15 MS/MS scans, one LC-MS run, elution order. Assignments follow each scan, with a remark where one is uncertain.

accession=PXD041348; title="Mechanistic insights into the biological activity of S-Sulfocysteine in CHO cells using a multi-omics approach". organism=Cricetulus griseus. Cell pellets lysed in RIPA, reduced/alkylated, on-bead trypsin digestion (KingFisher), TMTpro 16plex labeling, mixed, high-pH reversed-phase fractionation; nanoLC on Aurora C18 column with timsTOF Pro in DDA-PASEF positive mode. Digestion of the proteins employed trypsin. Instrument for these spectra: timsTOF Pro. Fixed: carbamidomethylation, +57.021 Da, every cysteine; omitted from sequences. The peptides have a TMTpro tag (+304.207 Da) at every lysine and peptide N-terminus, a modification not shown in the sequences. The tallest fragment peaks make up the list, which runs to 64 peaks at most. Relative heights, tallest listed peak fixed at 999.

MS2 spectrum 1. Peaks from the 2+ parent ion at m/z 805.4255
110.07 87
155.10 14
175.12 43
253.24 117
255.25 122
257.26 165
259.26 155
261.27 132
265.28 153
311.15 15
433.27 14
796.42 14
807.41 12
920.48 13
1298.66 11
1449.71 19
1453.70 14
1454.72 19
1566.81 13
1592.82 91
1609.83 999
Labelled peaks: 175.12 (y1+ +R), 920.48 (y7+), 433.27 (b1+ +Q), 1298.66 (b8+), 796.42 (precursor-H2O++), 1609.83 (precursor+), 110.07 (imm(H))
Call: QQELTHQEHR - 90%
Modifications: only the fixed ones
Mass error: +4.4 ppm
Explained intensity: 53%
Cleavages seen: 4 of 9
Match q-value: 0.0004

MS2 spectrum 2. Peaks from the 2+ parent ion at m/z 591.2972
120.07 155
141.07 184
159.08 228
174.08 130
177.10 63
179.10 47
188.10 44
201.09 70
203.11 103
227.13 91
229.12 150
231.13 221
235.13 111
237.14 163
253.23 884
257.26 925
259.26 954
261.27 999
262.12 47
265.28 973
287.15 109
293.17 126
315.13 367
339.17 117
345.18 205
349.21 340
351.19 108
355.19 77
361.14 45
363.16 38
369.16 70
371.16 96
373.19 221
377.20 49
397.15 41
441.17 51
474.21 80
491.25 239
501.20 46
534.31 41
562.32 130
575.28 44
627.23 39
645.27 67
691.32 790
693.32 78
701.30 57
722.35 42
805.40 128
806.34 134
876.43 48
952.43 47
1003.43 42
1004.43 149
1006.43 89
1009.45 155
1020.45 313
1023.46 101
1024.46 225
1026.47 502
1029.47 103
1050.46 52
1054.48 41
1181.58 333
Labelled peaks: 377.20 (y3+ +AMR), 691.32 (y6+ +AEN), 806.34 (y7+ +D), 562.32 (b3+ +ADA), 805.40 (b5+ +EN), 876.43 (b6+ +A), 474.21 (y4-NH3+), 534.31 (a3+), 1181.58 (precursor+)
Call: ADAENAMR - 90%
Modifications: only the fixed ones
Mass error: -2.8 ppm
Explained intensity: 14%
Cleavages seen: 5 of 7
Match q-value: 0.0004

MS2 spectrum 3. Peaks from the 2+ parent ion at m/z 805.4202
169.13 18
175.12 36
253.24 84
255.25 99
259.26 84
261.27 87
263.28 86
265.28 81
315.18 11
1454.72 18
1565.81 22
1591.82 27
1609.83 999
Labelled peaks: 175.12 (y1+ +R), 1609.83 (precursor+)
Call: ETTTSGPVGATER - 60%; alternatively another sequence or form - 40%

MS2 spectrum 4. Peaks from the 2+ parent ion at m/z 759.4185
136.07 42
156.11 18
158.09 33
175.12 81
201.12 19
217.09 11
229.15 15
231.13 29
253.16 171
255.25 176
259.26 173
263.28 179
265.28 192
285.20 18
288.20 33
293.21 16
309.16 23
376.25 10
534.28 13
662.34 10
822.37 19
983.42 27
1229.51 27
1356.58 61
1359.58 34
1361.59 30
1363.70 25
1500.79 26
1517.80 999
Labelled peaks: 175.12 (y1+ +R), 288.20 (y2+ +L), 376.25 (b1+ +A), 158.09 (y1-NH3+)
Call: AVSEEQQPGLR - 90%
Modifications: only the fixed ones
Mass error: +3.6 ppm
Explained intensity: 6%
Cleavages seen: 3 of 10
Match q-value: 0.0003

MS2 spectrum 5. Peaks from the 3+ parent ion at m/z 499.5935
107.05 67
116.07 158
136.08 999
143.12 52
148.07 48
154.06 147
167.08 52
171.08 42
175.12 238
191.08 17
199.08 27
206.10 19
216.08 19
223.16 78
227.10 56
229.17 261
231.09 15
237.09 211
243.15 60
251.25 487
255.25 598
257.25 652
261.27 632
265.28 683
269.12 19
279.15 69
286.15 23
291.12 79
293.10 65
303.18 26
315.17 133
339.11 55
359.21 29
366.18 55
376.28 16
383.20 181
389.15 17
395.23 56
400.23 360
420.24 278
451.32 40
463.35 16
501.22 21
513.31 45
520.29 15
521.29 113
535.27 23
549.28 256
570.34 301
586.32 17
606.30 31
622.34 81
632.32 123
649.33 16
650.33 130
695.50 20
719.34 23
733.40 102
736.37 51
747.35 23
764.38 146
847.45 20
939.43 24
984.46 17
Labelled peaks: 175.12 (y1+ +R), 303.18 (y2+ +Q), 400.23 (y3+ +P), 513.31 (y4+ +I), 570.34 (y5+ +G), 733.40 (y6+ +Y), 847.45 (y7+ +N), 420.24 (b1+ +D), 549.28 (b2+ +E), 650.33 (b3+ +T), 764.38 (b4+ +N), 984.46 (b6+ +YG), 286.15 (y2-NH3+), 383.20 (y3-NH3+), 632.32 (b3-H2O+), 747.35 (b4-NH3+), 521.29 (a2+), 622.34 (a3+), 136.08 (imm(Y))
Call: DETNYGIPQR - 99%
Modifications: only the fixed ones
Mass error: -0.3 ppm
Explained intensity: 40%
Cleavages seen: 9 of 9
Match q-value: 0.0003

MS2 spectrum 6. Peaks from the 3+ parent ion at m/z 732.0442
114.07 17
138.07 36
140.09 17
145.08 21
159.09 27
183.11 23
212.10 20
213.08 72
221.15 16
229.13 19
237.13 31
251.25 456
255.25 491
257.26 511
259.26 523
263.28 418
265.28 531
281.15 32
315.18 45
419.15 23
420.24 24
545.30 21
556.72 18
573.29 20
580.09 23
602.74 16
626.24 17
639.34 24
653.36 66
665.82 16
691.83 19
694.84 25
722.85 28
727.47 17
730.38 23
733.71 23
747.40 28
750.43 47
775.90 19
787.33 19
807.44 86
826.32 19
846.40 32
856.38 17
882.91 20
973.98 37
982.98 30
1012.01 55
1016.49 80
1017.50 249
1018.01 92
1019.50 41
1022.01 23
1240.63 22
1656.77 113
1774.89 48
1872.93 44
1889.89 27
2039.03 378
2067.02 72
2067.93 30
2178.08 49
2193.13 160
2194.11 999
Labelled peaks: 750.43 (y4+), 807.44 (y5+ +G), 1774.89 (y15+), 420.24 (b1+ +D), 747.40 (b5+), 1016.49 (b8+ +GPD), 573.29 (b9++ +E), 722.85 (b12++ +LEG), 1656.77 (b14+ +PD), 730.38 (b5-NH3+), 1240.63 (b10-H2O+), 2194.11 (precursor+)
Call: DGGGRGPDELEGPDSK - 90%
Modifications: only the fixed ones
Mass error: -2.3 ppm
Explained intensity: 23%
Cleavages seen: 7 of 15
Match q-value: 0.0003

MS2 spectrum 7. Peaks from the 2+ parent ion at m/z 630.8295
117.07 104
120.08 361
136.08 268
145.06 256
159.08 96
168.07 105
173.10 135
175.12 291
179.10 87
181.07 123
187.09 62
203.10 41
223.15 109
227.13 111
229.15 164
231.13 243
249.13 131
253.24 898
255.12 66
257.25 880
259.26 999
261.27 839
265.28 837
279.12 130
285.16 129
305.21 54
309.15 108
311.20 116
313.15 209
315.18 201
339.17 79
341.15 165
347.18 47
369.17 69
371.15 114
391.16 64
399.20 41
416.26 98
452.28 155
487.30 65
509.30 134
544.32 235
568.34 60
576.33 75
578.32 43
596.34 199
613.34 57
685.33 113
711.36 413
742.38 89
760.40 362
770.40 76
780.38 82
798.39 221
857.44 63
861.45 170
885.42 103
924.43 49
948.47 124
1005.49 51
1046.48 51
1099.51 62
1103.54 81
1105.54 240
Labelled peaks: 175.12 (y1+ +R), 685.33 (y5+), 885.42 (y7+ +AE), 576.33 (b3+ +AAE), 120.08 (imm(F)), 136.08 (imm(Y)), 305.21 (whole tag)
Call: AAEEFYAR - 90%
Modifications: only the fixed ones
Mass error: -2.1 ppm
Explained intensity: 10%
Cleavages seen: 3 of 7
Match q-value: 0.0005

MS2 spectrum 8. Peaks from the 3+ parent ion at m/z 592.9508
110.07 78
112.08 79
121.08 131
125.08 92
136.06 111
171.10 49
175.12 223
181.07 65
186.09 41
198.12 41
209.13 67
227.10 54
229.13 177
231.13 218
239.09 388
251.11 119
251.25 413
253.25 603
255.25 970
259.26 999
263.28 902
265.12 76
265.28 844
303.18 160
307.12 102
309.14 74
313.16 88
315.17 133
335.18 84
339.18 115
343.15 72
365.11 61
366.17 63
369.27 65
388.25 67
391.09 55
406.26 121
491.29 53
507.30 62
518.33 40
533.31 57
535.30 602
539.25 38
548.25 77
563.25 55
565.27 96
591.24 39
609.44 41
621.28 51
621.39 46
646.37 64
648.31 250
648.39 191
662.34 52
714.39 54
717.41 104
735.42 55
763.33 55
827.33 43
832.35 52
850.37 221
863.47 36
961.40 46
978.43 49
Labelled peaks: 175.12 (y1+ +R), 303.18 (y2+ +Q), 565.27 (y4+ +FD), 827.33 (y6+ +DM(+15.99)), 406.26 (b1+ +T), 535.30 (b2+ +E), 648.39 (b3+ +L), 735.42 (b4+ +S), 863.47 (b5+ +Q), 548.25 (y4-NH3+), 648.31 (y5-CH4SO+), 763.33 (y6-CH4SO+), 850.37 (y7-CH4SO+), 717.41 (b4-H2O+), 507.30 (a2+)
Call: TELSQSDM(+15.99)FDQR - 99%
Modifications: oxidation on M8
Mass error: -0.8 ppm
Explained intensity: 22%
Cleavages seen: 9 of 11
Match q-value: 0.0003

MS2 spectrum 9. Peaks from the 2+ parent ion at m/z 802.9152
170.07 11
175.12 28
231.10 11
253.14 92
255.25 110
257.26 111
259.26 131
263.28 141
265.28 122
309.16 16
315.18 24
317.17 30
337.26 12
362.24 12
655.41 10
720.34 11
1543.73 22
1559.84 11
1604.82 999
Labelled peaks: 175.12 (y1+ +R), 720.34 (y5+), 362.24 (b1+ +G), 655.41 (b4+ +PPV), 1604.82 (precursor+)
Call: GPPVTEEEWTR - 90%
Modifications: only the fixed ones
Mass error: -0.5 ppm
Explained intensity: 56%
Cleavages seen: 4 of 10
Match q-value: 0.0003

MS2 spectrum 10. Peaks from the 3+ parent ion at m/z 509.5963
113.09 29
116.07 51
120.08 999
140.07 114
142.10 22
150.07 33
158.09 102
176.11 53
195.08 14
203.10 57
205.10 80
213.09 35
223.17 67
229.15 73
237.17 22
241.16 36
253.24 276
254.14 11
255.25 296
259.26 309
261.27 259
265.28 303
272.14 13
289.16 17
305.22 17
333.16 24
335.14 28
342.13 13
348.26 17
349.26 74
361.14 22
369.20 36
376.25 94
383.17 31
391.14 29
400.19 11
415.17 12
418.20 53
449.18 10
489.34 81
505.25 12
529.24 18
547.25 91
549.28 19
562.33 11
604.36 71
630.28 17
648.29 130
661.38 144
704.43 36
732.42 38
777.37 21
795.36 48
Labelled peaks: 289.16 (y2+ +NR), 418.20 (y3+ +E), 547.25 (y4+ +E), 648.29 (y5+ +T), 795.36 (y6+ +F), 376.25 (b1+ +A), 489.34 (b2+ +L), 604.36 (b3+ +D), 661.38 (b4+ +G), 732.42 (b5+ +A), 158.09 (y1-NH3+), 272.14 (y2-NH3+), 400.19 (y3-H2O+), 529.24 (y4-H2O+), 630.28 (y5-H2O+), 348.26 (a1+), 704.43 (a5+), 120.08 (imm(F))
Call: ALDGAFTEENR - 99%
Modifications: only the fixed ones
Mass error: -1.7 ppm
Explained intensity: 44%
Cleavages seen: 9 of 10
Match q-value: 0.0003

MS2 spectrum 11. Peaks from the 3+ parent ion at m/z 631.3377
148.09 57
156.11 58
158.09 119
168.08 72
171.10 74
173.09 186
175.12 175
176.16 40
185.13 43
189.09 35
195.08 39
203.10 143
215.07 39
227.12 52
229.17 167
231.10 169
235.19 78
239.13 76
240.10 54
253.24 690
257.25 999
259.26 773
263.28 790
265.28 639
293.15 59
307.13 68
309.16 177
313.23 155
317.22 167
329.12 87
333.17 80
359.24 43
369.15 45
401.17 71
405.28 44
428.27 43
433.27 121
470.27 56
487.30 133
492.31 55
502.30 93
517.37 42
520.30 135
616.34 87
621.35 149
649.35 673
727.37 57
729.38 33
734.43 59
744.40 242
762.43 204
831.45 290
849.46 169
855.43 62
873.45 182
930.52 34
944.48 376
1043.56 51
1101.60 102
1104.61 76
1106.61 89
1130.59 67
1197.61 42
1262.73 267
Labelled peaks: 175.12 (y1+ +R), 359.24 (y3+ +AL), 487.30 (y4+ +Q), 616.34 (y5+ +E), 744.40 (y6+ +Q), 873.45 (y7+ +E), 944.48 (y8+ +A), 1043.56 (y9+ +V), 1130.59 (y10+ +S), 433.27 (b1+ +Q), 520.30 (b2+ +S), 649.35 (b3+ +E), 762.43 (b4+ +L), 849.46 (b5+ +S), 158.09 (y1-NH3+), 470.27 (y4-NH3+), 727.37 (y6-NH3+), 855.43 (y7-H2O+), 502.30 (b2-H2O+), 831.45 (b5-H2O+), 930.52 (b6-H2O+), 405.28 (a1+), 492.31 (a2+), 621.35 (a3+), 734.43 (a4+)
Call: QSELSVAEQEQALR - 99%
Modifications: only the fixed ones
Mass error: -3.1 ppm
Explained intensity: 35%
Cleavages seen: 12 of 13
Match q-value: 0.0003

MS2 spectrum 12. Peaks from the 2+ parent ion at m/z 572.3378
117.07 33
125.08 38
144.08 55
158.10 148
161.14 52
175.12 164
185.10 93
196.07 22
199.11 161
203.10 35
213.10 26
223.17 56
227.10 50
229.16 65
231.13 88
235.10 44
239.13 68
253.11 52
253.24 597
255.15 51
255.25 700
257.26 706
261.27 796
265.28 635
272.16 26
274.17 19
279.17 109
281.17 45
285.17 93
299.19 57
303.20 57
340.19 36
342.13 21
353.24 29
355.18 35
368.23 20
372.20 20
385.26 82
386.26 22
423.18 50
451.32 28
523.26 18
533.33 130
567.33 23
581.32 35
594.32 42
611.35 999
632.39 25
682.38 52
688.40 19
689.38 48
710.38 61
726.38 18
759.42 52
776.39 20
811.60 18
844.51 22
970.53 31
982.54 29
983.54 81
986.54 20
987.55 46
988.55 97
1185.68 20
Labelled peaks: 175.12 (y1+ +R), 611.35 (y5+), 726.38 (y6+ +D), 533.33 (b2+ +LD), 759.42 (b4+ +PE), 255.15 (y2-NH3+), 368.23 (y3-NH3+), 594.32 (y5-NH3+), 355.18 (y6-NH3++), 342.13 (int(DPE))
Call: LDPELPR - 85%; alternatively another sequence or form - 15%
Modifications: only the fixed ones
Mass error: -0.8 ppm
Explained intensity: 21%
Cleavages seen: 4 of 6
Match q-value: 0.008

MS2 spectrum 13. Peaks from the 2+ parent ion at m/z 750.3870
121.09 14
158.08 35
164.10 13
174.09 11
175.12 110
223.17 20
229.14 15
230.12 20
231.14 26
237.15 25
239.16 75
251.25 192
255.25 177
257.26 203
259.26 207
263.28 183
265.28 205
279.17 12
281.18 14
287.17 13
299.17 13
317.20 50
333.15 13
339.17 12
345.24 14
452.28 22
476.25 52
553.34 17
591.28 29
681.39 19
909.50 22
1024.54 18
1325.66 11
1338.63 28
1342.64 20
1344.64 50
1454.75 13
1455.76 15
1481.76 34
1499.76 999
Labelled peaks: 175.12 (y1+ +R), 476.25 (y4+ +SVD), 591.28 (y5+ +D), 452.28 (b1+ +F), 553.34 (b2+ +T), 681.39 (b3+ +Q), 909.50 (b5+ +LD), 1024.54 (b6+ +D), 1325.66 (b9+ +SVD), 1499.76 (precursor+)
Call: FTQLDDSVDR - 90%
Modifications: only the fixed ones
Mass error: +0.4 ppm
Explained intensity: 43%
Cleavages seen: 6 of 9
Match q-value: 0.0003

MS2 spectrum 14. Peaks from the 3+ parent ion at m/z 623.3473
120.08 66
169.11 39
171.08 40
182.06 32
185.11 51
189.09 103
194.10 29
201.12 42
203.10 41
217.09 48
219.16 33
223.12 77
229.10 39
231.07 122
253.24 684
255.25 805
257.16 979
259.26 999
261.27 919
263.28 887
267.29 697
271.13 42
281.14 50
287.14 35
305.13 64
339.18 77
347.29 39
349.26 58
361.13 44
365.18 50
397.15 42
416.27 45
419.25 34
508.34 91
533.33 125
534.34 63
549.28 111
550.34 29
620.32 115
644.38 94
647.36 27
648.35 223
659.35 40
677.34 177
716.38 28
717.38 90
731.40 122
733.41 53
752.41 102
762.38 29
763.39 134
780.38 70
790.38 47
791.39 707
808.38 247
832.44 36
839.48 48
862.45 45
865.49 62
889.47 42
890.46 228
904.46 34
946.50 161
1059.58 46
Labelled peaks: 508.34 (y2+ +GK), 752.41 (y4+ +ED), 865.49 (y5+ +L), 549.28 (b2+ +DE), 620.32 (b3+ +A), 677.34 (b4+ +G), 791.39 (b5+ +N), 890.46 (b6+ +V), 716.38 (y11-NH3++), 763.39 (a5+)
Call: DEAGNVLLEDGK - 99%
Modifications: only the fixed ones
Mass error: +0.9 ppm
Explained intensity: 16%
Cleavages seen: 8 of 11
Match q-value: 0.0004
Likely also present: LDDCLGGTSEVIQR [z=3] - 533.33 (b2+), 648.35 (b3+), 808.38 (b4+), 946.50 (y9+), 1059.58 (y10+)

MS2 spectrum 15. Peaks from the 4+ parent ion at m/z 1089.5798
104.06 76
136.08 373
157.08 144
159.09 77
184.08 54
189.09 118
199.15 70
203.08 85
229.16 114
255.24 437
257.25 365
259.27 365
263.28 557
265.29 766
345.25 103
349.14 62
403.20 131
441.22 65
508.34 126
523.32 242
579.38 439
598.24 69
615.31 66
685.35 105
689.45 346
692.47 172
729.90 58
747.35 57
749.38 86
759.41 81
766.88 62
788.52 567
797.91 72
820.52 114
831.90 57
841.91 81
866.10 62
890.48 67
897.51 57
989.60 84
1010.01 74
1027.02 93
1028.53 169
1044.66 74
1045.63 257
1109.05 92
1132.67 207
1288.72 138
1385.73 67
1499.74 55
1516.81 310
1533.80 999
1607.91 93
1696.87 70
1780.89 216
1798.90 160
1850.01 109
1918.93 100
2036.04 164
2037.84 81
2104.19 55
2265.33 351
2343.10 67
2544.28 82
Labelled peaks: 508.34 (y2+ +GK), 579.38 (y3+ +A), 692.47 (y4+ +L), 820.52 (y5+ +Q), 1045.63 (y7+ +PQ), 523.32 (y7++), 1132.67 (y8+ +S), 1607.91 (y12+), 897.51 (y14++ +SV), 689.45 (b4+), 788.52 (b5+ +V), 989.60 (b7+ +SN), 1288.72 (b10+ +QNG), 1533.80 (b12+ +NM), 1696.87 (b13+ +Y), 2104.19 (y18-H2O+), 1385.73 (b11-NH3+), 1780.89 (b14-NH3+), 2544.28 (b22-H2O+), 189.09 (int(TS)), 136.08 (imm(Y))
Call: ASLLVSNQNGNMYTSSVYGSLASVLAQYSPQQLAGK - 90%
Modifications: only the fixed ones
Mass error: +3.1 ppm
Explained intensity: 43%
Cleavages seen: 14 of 35
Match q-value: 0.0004